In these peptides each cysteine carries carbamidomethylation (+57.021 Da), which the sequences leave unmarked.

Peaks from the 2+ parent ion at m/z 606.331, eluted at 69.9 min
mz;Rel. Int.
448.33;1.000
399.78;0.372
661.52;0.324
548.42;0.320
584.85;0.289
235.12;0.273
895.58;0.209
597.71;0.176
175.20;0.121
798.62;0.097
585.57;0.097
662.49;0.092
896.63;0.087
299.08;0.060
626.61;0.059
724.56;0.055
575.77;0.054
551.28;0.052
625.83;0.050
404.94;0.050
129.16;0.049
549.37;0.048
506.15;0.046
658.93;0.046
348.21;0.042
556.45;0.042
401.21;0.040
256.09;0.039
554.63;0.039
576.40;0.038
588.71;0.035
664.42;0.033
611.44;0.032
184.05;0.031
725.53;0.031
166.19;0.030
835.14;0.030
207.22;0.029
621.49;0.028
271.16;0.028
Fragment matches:
175.20  y1+
401.21  y3+
548.42  y4+
661.52  y5+
798.62  y6+
399.78  y6++
895.58  y7+
448.33  y7++
556.45  y9++
551.28  b5+
664.42  b6+
271.16  y2-NH3+
184.05  b2-H2O+
299.08  b3-H2O+
597.71  precursor-H2O++
549.37  y4+ isotope
662.49  y5+ isotope
896.63  y7+ isotope
Suggested sequence: [+43.0058]-GTDPHIFLIR (confidence 0.85)
Chemical formula: C55H86N16O15
Theoretical neutral mass: 1210.6459 Da
Intensity explained: 68%
Bond coverage: 7 of 9
Order not shown by the fragments: T2-D3

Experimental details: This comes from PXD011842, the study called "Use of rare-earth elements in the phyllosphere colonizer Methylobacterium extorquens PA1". The sample was taken from Methylorubrum extorquens PA1. Recorded for this sample: strain: PA1; material: bacterial cells. Enzyme used for proteolysis: trypsin. These are HCD spectra acquired on Orbitrap Fusion. MS2 resolution: low (0.5 m/z tolerance).